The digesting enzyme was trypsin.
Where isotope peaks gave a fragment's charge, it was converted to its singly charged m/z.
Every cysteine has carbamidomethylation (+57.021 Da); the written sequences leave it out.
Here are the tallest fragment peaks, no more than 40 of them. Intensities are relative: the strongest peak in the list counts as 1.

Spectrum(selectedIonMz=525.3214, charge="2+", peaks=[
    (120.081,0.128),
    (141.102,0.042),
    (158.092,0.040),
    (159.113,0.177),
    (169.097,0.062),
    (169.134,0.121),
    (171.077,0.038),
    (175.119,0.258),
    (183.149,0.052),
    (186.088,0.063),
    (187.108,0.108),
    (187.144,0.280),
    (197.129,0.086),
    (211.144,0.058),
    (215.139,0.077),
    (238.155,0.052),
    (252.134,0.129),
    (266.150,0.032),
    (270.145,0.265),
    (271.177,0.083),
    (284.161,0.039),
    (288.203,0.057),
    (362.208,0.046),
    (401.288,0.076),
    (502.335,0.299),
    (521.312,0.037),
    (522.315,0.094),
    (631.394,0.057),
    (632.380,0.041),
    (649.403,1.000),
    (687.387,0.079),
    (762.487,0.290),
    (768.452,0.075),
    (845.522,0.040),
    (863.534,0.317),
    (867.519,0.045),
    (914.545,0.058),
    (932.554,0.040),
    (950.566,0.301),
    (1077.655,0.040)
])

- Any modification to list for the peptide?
  No, there is none to report.

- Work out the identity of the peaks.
  y1 +R (175.119) | y2 +L (288.203) | y3 +I (401.288) | y4 +T (502.335) | y5 +F (649.403) | y6 +I (762.487) | y7 +T (863.534) | y8 +S (950.566) | b2 +VS (187.108) | y1-NH3 (158.092) | y2-NH3 (271.177) | y5-H2O (631.394) | y5-NH3 (632.380) | y7-H2O (845.522) | y8-H2O (932.554) | b2-H2O (169.097) | b3-H2O (270.145) | a2 (159.113) | int TI-CO (187.144) | int TI-H2O (197.129) | int TI (215.139) | int TIF (362.208) | imm(F) (120.081)

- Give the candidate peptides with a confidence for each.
  1. VSTIFTILR 99%

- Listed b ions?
  b2.

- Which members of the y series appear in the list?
  y1, y2, y3, y4, y5, y6, y7 and y8.

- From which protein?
  Unconventional myosin-IXa isoform X1 (LOC118274396, A0A9R0DC63, Spodoptera frugiperda), residues 1843 to 1851; the same sequence is also encoded elsewhere (other genes: 1).

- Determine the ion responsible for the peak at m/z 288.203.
  The identity of the m/z 288.203 peak is y2: the last 2 residues (LR), charge 1+.